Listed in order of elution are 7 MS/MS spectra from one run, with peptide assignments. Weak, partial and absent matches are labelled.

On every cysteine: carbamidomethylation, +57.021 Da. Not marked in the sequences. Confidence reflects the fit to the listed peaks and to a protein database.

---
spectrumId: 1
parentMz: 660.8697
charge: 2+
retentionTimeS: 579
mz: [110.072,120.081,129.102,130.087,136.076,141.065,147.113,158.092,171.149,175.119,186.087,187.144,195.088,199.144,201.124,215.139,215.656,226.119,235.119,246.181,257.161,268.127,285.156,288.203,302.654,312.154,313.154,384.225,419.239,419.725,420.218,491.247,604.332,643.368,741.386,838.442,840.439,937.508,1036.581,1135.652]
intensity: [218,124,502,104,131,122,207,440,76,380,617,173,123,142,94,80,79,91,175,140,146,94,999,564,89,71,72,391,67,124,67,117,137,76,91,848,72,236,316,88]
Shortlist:
1. NAVVVPHIASAS[Formyl]K - toss-up, 45%
2. NAVVVPHIAS[Formyl]ASK - toss-up, 40%
Same sequence; the site is what is uncertain.
Protein match: glycerate dehydrogenase (BRADI_3g00330v3, A0A0Q3J335)
Residues: 314-326
What each peak is (top candidate):
110.07 H immonium
129.10 y1-H2O
130.09 y1-NH3
147.11 y1
158.09 a2
171.15 internal-VV-CO
186.09 b2
199.14 internal-VV
235.12 internal-PH
257.16 a3
268.13 b3-NH3
285.16 b3
384.23 b4
419.24 internal-PHIA
419.73 y8(2+)
491.25 y5
604.33 y6
741.39 y7
838.44 y8
937.51 y9
1036.58 y10
1135.65 y11

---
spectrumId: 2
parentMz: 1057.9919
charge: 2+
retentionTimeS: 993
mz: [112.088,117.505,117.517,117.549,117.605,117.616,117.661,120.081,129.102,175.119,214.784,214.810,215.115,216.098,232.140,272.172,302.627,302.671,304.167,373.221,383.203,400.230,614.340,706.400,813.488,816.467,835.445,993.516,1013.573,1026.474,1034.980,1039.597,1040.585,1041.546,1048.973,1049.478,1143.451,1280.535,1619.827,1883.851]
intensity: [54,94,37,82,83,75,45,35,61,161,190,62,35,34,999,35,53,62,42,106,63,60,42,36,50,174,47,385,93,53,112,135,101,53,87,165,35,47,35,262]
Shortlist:
1. VGFVFREHNSS[Formyl]PGYYDGR - long shot, 20%
2. VGFVFREHNS[Formyl]SPGYYDGR - long shot, 20%
Same sequence; the site is what is uncertain.
What each peak is (top candidate):
112.09 R-NH3 immonium
120.08 F immonium
129.10 a2
175.12 y1
215.12 y2-NH3
232.14 y2
304.17 b3
706.40 b6
835.45 b7
1048.97 precursor-H2O(2+)
1049.48 precursor-NH3(2+)
1143.45 y10
1280.54 y11
1883.85 b16

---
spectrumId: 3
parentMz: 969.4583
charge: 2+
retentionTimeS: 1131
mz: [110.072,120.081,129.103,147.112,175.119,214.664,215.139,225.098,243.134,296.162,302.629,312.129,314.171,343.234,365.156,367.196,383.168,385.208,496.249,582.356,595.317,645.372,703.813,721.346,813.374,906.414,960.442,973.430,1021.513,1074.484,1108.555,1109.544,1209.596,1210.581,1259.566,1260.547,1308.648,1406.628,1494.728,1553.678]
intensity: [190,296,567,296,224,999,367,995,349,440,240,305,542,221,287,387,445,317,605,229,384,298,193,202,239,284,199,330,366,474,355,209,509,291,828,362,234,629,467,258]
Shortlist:
1. ELAAFFGQTS[Formyl]HETTGGTR - very likely, 85%
PTMs: formylation on S10
Elemental formula: C83H124N24O30
Calculated mass: 1936.8915 Da
Error: +5.4 ppm
Intensity explained: 39%
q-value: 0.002
Protein match: chitinase (LOC100829018, I1I5T0)
Residues: 78-95
What each peak is:
110.07 H immonium
120.08 F immonium
175.12 y1
215.14 a2
243.13 b2
296.16 b3-H2O
314.17 b3
367.20 b4-H2O
385.21 b4
703.81 y13(2+)
721.35 y7
960.44 precursor-H2O(2+)
973.43 y9
1074.48 y10
1259.57 y12
1406.63 y13

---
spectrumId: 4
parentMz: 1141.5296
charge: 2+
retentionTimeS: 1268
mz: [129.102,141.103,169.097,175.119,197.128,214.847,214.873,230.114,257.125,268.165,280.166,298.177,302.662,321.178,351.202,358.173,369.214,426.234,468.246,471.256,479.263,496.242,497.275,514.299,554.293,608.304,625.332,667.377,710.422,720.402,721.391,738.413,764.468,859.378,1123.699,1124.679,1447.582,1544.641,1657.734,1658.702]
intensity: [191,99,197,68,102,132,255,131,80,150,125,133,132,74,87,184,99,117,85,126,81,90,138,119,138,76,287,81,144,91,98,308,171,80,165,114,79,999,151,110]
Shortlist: none found

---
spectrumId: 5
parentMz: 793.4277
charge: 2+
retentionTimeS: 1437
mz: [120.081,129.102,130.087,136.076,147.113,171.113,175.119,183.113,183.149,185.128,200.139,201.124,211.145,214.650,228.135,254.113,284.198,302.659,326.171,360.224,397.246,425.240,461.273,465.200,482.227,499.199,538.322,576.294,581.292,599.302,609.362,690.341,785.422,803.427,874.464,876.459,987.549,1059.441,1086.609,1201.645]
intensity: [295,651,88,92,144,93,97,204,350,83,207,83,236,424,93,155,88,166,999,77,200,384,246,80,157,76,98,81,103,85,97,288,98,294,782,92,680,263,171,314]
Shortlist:
1. SSPLDVIAINDTGGVK - near certain, 99%
PTMs: none
Elemental formula: C68H116N18O25
Calculated mass: 1584.8359 Da
Error: +3.1 ppm
Intensity explained: 77%
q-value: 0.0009
Protein match: Glyceraldehyde-3-phosphate dehydrogenase (LOC100846055, A0A0Q3GPX9)
Residues: 100-115
What each peak is:
129.10 y1-H2O
130.09 y1-NH3
147.11 y1
183.15 internal-PL-CO
185.13 internal-IA
200.14 internal-IN-CO
211.15 internal-PL
228.14 internal-IN
254.11 b3-H2O
284.20 internal-VIA
326.17 internal-PLD
360.22 y4
425.24 internal-PLDV
461.27 y5
482.23 b5-H2O
538.32 internal-PLDVI
576.29 y6
581.29 b6-H2O
599.30 b6
609.36 internal-PLDVIA
690.34 y7
785.42 y8-H2O
803.43 y8
874.46 y9
987.55 y10
1086.61 y11
1201.65 y12

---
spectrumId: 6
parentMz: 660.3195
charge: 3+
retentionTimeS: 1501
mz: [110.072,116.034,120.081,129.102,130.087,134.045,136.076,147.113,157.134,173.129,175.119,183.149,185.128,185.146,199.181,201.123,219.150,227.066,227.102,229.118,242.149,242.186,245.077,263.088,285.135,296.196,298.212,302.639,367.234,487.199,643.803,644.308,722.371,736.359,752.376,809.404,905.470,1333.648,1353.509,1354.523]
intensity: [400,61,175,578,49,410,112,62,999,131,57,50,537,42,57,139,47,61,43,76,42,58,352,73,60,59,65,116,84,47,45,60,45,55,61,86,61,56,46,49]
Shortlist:
1. ALLSLKDGADDSFHFVED - very likely, 90%
PTMs: none
Elemental formula: C88H131N21O31
Calculated mass: 1977.9320 Da
Error: +2.4 ppm
Intensity explained: 66%
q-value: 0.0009
Protein match: Carbonic anhydrase (LOC100834303, A0A0Q3GCH7)
Residues: 185-202
What each peak is:
110.07 H immonium
116.03 y1-H2O
120.08 F immonium
134.05 y1
157.13 a2
173.13 internal-LS-CO
185.13 b2
201.12 internal-LS
229.12 internal-VE
242.19 internal-LK
245.08 y2-H2O
263.09 y2
285.14 internal-FH
298.21 b3
367.23 b4-H2O
809.40 b15(2+)

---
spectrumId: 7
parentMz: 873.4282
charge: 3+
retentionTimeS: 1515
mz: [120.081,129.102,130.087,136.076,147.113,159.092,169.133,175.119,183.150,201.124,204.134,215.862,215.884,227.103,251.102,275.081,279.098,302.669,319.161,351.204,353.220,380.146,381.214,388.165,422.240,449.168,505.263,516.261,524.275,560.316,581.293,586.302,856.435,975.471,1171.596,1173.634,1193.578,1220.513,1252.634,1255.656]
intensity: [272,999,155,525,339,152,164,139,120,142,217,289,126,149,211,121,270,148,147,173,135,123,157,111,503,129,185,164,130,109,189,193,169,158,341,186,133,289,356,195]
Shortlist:
1. YDSTLGIFDADVKPVGDNAISVDGK with a sodium ion in place of a proton (+21.982 Da); the site is not settled - toss-up, 40%
What each peak is:
120.08 F immonium
129.10 y1-H2O
130.09 y1-NH3
136.08 Y immonium
147.11 y1
204.13 y2
251.10 a2
279.10 b2
319.16 y3
449.17 b4-H2O
505.26 y5
586.30 y12(2+)
975.47 y10
1171.60 y12
1220.51 b11

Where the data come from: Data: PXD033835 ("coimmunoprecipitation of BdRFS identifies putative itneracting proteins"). Sample organism: Brachypodium distachyon. Experimental condition: material: leaf; health: healthy; extract: co-immunoprecipitation eluate, in-gel trypsin digest. Digestion: trypsin. Note that the data were acquired on Q Exactive HF with HCD fragmentation.